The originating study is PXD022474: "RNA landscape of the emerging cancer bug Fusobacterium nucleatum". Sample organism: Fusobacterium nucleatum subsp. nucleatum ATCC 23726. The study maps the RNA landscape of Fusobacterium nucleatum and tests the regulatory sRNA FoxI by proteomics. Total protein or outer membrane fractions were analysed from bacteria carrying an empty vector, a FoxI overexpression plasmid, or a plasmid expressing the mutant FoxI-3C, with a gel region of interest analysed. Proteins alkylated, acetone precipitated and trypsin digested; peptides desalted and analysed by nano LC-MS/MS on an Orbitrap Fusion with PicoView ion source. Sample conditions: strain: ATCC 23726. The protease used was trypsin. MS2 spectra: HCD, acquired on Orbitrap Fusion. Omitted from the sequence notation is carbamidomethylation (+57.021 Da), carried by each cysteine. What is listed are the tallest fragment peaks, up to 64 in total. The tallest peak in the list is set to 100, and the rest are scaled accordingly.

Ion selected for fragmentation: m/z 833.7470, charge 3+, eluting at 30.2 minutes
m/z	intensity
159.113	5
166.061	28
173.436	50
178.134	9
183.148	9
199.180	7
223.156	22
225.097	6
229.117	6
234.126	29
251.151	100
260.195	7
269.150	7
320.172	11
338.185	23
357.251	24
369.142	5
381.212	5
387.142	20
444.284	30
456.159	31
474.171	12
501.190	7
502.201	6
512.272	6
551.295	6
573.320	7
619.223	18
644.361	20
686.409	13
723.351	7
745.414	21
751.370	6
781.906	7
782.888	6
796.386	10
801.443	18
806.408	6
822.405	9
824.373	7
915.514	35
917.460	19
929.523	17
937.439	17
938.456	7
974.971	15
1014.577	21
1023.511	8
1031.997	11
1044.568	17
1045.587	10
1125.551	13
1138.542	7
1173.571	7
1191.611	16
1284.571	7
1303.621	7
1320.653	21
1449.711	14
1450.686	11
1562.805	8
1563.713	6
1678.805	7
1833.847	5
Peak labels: y2 (260.195); y3 (357.251); y4 (444.284); y5 (573.320); y6 (686.409); y7 (801.443); y8 (929.523); y9 (1044.568); y10 (1191.611); y11 (1320.653); y12 (1449.711); y13 (1562.805); y13++ (781.906); y16++ (917.460); y17++ (974.971); y18++ (1031.997); b2 (251.151); b3 (338.185); b5 (551.295); b7 (723.351); b8 (822.405); b9 (937.439); y11-NH3 (1303.621); b3-H2O (320.172); a2 (223.156); int. HS (225.097); int. DL (229.117)
Candidate: LHSVNN[Deamidated]GVDLEEFDKDIESPIK
Probability correct: 99%
Mods: deamidation on N6
Elemental formula: C109H171N27O40
Calculated monoisotopic mass: 2498.2177 Da
Precursor error: +0.6 ppm
Share of listed intensity explained: 49%
Bonds covered: 19 of 21
Protein's organism: Fusobacterium nucleatum
Observed mass: 2498.219 Da